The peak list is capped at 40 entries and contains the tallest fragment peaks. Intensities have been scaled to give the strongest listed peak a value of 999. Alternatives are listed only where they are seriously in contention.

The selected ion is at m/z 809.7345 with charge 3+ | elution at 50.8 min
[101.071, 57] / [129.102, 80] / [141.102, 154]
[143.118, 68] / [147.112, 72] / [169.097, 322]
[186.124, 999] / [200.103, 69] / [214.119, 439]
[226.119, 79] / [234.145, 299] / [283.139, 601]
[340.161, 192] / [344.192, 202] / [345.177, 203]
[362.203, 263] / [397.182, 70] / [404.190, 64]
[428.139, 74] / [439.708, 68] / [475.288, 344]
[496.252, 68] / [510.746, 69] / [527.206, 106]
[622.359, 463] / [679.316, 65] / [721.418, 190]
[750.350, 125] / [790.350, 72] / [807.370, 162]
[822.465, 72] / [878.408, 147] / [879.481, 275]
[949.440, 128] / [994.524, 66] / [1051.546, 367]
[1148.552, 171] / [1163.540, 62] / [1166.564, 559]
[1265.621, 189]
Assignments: 147.112 [y1] | 234.145 [y2] | 362.203 [y3] | 475.288 [y4] | 622.359 [y5] | 721.418 [y6] | 822.465 [y7] | 879.481 [y8] | 994.524 [y9] | 1051.546 [y10] | 1166.564 [y11] | 1265.621 [y12] | 214.119 [b2] | 496.252 [b5] | 129.102 [y1-H2O] | 344.192 [y3-H2O] | 345.177 [y3-NH3] | 1148.552 [y11-H2O] | 186.124 [a2] | 141.102 [internal PA-CO] | 169.097 [internal PA] | 200.103 [internal AGA] | 226.119 [internal PQ] | 283.139 [internal PAN] | 340.161 [internal NPQ] | 397.182 [internal PQNG] | 101.071 [Imm-Q]
Matches: {"NVPANPQNGAGAAVDGDGTVFIQSK": 0.99}
Theoretical neutral mass: 2426.1826 Da; Precursor mass error: -0.4 ppm; Matched intensity: 85%; Backbone bonds with an ion: 14 of 24; Neutral mass: 2426.182 Da

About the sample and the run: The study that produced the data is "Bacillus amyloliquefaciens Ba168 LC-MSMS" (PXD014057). The origin of the sample is Bacillus amyloliquefaciens. Sample details: strain: Ba168 (CGMCC 6462); material: culture supernatant proteins; medium: inorganic nitrogen medium (glucose, ammonium sulfate); time: 72 h; extract: ammonium sulfate precipitate, tryptic digest. The sample was digested using trypsin. The instrument used was Q Exactive.